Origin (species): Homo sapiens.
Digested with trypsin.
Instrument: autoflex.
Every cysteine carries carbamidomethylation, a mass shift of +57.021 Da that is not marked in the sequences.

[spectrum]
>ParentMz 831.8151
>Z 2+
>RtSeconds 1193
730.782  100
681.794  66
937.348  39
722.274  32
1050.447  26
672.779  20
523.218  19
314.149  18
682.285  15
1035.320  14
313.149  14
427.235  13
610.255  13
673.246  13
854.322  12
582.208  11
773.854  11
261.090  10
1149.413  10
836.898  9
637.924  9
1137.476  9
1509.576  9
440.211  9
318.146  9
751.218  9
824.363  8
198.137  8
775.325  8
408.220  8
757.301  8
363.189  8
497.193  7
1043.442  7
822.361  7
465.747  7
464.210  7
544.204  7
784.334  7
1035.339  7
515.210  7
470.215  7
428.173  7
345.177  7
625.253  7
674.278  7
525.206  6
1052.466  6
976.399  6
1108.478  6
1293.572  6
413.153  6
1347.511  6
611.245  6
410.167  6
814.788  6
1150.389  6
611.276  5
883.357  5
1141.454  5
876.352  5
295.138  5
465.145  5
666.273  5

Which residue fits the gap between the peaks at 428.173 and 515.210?
gap=87.037; residue=serine (S); residue mass=87.032

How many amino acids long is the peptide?
Number of residues: 14.

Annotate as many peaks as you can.
y3+ +SEK = 363.189, y4+ +C = 523.218, y5+ +S = 610.255, y7+ +DE = 854.322, y8+ +T[Phospho] = 1035.339, y12++ = 730.782, b4+ = 428.173, b5+ +S = 515.210, y3-H2O+ = 345.177, y6-NH3+ = 722.274, y8-H3PO4+ = 937.348, y9-H3PO4+ = 1050.447, y10-H3PO4+ = 1137.476, y11-H2O++ = 673.246, y12-H3PO4++ = 681.794, b4-H2O+ = 410.167, b5-H2O+ = 497.193, b6-NH3+ = 611.276, internal-SPQ = 313.149

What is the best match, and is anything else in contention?
DSPQSLT[Phospho]DESCSEK (very high)

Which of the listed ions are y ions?
y3, y4, y5, y7, y8 and y12.

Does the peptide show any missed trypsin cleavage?
Missed cleavages: none.

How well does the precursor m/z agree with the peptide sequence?
+1.7 ppm, based on a calculated m/z of 831.8137.

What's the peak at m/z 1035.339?
mz=1035.339; ion=y8+; description=the last 8 residues (TDESCSEK), charge 1+